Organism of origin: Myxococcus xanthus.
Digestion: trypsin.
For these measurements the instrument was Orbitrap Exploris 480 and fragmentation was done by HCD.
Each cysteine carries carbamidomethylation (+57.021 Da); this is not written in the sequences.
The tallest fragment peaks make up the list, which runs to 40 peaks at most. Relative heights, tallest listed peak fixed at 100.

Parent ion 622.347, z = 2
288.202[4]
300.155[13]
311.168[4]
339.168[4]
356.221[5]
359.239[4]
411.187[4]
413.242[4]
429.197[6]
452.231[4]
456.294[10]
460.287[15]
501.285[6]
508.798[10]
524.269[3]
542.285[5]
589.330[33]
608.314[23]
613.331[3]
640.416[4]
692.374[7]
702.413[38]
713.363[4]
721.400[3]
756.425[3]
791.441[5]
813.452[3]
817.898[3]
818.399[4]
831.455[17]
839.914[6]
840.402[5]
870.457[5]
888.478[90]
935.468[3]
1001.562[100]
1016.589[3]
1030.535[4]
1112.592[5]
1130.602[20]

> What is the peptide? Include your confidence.
IELGEIETALR
Estimated confidence: 98%
Could also be: none found

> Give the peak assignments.
y2: 288.202
y3: 359.239
y4: 460.287
y5: 589.330
y6: 702.413
y7: 831.455
y8: 888.478
y9: 1001.562
y9^2: 501.285
y10: 1130.602
b3: 356.221
b4: 413.242
b5: 542.285
y7-H2O: 813.452
y10-H2O: 1112.592
b5-H2O: 524.269
ELG internal: 300.155
ELGE internal: 429.197

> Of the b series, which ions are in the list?
b3, b4 and b5.

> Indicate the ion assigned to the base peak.
m/z 1001.562 is y9: the last 9 residues (LGEIETALR), charge 1+.